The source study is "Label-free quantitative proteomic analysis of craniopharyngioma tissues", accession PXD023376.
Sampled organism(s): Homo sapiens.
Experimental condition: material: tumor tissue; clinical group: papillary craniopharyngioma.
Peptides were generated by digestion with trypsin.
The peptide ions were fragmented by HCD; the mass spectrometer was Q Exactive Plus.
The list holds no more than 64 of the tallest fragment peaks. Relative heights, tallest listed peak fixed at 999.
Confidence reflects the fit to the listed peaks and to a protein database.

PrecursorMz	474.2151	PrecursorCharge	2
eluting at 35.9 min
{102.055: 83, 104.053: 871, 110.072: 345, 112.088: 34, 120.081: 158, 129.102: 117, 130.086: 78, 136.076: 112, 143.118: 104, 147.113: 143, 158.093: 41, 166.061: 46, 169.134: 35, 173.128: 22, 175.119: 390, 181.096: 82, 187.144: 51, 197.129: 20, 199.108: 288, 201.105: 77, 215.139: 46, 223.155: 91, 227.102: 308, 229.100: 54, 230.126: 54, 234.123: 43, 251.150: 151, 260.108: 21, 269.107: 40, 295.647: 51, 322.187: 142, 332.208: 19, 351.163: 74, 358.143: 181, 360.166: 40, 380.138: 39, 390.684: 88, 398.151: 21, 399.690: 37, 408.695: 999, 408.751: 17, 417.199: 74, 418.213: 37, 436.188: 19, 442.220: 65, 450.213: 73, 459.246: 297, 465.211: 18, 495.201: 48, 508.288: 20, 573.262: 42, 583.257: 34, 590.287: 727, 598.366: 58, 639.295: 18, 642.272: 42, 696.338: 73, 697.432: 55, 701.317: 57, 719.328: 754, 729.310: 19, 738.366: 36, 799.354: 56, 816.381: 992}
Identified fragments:
ion	m/z
y1	175.119
y2	322.187
y3	459.246
y4	590.287
y4^2+	295.647
y5	719.328
y5^2+	360.166
y6	816.381
y6^2+	408.695
b2	229.100
b3	358.143
y1-NH3	158.093
y3-NH3	442.220
y4-NH3	573.262
y5-H2O	701.317
y5-H2O^2+	351.163
y6-NH3	799.354
y6-H2O^2+	399.690
a2	201.105
parent-H2O^2+	465.211
internal PE-CO	199.108
internal PE	227.102
internal MH	269.107
internal EMH-H2O	380.138
internal EMH	398.151
internal PEMH	495.201
internal PEMHF	642.272
imm(E)	102.055
imm(M)	104.053
imm(H)	110.072
imm(R-NH3)	112.088
imm(F)	120.081
Rank 1: MPEMHFR [almost certain]
Mods: none | Chemical formula: C41H62N12O10S2 | Share of listed intensity explained: 80% | Backbone bonds with an ion: 6 of 6 | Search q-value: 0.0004 | Taxon: Homo sapiens | Observed mass: 946.416 Da